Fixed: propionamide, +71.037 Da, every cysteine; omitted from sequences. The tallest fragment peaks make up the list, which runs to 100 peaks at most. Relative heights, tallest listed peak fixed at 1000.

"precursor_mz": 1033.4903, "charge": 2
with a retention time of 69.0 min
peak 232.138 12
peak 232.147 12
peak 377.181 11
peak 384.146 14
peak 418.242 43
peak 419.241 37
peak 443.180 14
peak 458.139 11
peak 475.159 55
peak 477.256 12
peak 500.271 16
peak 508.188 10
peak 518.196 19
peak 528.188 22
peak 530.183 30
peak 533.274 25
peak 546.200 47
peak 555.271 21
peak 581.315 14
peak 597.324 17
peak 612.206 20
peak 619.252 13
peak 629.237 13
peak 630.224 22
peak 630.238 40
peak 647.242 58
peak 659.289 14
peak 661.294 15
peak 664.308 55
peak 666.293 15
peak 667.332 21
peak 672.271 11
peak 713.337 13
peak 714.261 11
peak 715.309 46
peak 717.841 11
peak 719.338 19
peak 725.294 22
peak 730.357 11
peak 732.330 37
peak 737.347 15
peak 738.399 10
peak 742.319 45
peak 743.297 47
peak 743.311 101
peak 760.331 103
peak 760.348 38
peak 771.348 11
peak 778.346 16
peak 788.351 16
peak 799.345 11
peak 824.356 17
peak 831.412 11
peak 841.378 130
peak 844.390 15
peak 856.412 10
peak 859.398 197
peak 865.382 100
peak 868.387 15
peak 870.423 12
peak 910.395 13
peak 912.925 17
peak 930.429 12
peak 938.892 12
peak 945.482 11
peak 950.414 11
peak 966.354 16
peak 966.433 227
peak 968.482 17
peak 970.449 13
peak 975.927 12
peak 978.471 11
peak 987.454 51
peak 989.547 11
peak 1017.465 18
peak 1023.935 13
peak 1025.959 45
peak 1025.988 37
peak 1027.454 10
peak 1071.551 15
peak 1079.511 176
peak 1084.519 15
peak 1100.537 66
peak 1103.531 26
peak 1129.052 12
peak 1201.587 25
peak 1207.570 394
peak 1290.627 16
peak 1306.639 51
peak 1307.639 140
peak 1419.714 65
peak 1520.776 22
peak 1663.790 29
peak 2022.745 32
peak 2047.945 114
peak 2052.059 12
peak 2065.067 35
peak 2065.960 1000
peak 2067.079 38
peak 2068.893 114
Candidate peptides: {"ACNDATLVQITSNMDSVGR": 0.99}
PTMs: only the fixed ones
Chemical formula: C82H140N26O32S2
Precursor error: +4.5 ppm
Share of listed intensity explained: 66%
Bond coverage: 13 of 18
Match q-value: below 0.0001
Protein: Guanine nucleotide-binding protein subunit beta-4 (GNB4, Q9HAV0)
Residues: 24-42
Measured neutral mass: 2064.966 Da
Stretches of unproven order: A1-D4, S16-V17, G18-R19
What each peak is:
mz,ion
232.14,y2 +GR
418.24,y4 +SV
533.27,y5 +D
664.31,y6 +M
778.35,y7 +N
865.38,y8 +S
966.43,y9 +T
1079.51,y10 +I
1207.57,y11 +Q
1306.64,y12 +V
1419.71,y13 +L
1520.78,y14 +T
475.16,b4
546.20,b5 +A
647.24,b6 +T
760.33,b7 +L
859.40,b8 +V
987.45,b9 +Q
1100.54,b10 +I
1201.59,b11 +T
760.35,y7-18
458.14,b4-17
528.19,b5-18
629.24,b6-18
630.22,b6-17
742.32,b7-18
743.30,b7-17
841.38,b8-18
619.25,a6
732.33,a7
2065.96,precursor

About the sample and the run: Species: Homo sapiens. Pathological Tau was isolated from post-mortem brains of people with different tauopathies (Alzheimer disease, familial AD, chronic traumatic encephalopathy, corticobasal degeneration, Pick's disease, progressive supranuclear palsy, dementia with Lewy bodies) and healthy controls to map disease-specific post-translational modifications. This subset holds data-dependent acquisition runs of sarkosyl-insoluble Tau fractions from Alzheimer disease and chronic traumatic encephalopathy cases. Sample details: material: cerebral cortex; clinical group: chronic traumatic encephalopathy; extract: sarkosyl-insoluble fraction. Enzyme used for proteolysis: trypsin. MS instrument: timsTOF Pro.